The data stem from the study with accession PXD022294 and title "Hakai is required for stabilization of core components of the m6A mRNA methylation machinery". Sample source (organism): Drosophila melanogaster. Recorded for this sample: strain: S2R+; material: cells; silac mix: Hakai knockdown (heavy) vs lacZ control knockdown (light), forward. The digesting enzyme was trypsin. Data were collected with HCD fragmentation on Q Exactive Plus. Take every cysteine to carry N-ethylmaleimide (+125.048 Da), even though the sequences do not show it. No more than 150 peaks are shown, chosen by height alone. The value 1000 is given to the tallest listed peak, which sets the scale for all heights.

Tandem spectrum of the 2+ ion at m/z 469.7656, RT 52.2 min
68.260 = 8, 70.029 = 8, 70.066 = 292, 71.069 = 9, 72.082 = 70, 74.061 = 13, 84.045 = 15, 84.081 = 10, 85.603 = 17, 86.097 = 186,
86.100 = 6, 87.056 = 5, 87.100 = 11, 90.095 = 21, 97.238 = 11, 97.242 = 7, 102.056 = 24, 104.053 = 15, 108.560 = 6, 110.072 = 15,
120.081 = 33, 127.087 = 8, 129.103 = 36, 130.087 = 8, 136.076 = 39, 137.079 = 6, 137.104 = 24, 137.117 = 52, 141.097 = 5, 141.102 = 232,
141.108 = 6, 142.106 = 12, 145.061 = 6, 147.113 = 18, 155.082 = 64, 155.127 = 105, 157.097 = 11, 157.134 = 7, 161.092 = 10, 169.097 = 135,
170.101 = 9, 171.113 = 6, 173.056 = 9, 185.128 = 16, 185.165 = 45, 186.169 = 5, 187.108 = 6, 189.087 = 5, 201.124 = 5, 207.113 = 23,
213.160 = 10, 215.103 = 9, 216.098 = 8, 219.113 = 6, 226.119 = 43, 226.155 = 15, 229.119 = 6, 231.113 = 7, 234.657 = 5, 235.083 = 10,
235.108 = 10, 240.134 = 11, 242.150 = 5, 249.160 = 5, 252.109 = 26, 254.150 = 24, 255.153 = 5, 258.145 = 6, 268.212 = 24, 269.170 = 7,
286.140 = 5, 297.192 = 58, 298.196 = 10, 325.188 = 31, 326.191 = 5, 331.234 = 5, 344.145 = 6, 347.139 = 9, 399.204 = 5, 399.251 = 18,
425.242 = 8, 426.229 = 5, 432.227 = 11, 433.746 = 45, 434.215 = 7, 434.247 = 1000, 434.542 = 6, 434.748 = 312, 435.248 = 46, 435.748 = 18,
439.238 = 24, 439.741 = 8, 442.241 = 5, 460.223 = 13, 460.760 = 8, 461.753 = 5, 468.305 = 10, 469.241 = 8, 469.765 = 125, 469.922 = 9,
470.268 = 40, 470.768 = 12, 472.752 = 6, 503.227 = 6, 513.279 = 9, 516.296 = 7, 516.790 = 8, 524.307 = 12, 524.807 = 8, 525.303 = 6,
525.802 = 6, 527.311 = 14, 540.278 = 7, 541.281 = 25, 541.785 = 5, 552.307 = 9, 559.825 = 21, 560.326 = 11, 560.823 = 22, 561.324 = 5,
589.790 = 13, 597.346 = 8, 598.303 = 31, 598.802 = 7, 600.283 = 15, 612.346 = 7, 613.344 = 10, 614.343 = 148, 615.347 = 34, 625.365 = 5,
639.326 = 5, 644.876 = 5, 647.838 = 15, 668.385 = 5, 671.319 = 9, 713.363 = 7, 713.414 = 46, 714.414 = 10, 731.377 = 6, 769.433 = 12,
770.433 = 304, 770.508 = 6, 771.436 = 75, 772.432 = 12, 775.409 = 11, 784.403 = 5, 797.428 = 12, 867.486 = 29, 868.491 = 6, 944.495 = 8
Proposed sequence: APGVSQMLK[Label:13C(6)15N(2)]
Confidence: 99%
Theoretical neutral mass: 937.5146 Da | Mass error: +2.1 ppm | Explained intensity: 78% | Backbone bonds with an ion: 8 of 8 | Protein match: T-complex protein 1 subunit theta (CCT8, Q7K3J0) | Observed mass: 937.517 Da | Residues the ladder does not order: none
Peaks accounted for: y1 (155.127); y2 (268.212); y3 (399.251); y4 (527.311); y5 (614.343); y6 (713.414); y7 (770.433); y8 (867.486); y8^2 (434.247); b2 (169.097); b3 (226.119); b4 (325.188); b6 (540.278); b7 (671.319); b8 (784.403); y1-H2O (137.117); y8-H2O^2 (425.242); a2 (141.102); a4 (297.192); precursor-H2O^2 (460.760); precursor^2 (469.765); int(PG-CO) (127.087); int(GV-CO) (129.103); int(PG) (155.082); int(GV) (157.097); int(VS) (187.108); int(SQ) (216.098); int(PGV) (254.150); int(SQM) (347.139); int(SQML) (460.223); int(PGVSQ) (469.241); int(PGVSQM) (600.283); immonium P (70.066); immonium V (72.082); immonium Q-NH3 (84.045); immonium L/I (86.097); immonium M (104.053); immonium P M+1 (71.069); immonium L/I M+1 (87.100); a2 M+1 (142.106); b2 M+1 (170.101); int(PGV) M+1 (255.153); a4 M+1 (298.196); b4 M+1 (326.191); y8^2 M+1 (434.748); y8^2 M+2 (435.248); y8^2 M+3 (435.748); precursor^2 M+1 (470.268); precursor^2 M+2 (470.768); y5 M+1 (615.347); y6 M+1 (714.414); y7 M+1 (771.436); y7 M+2 (772.432); y8 M+1 (868.491)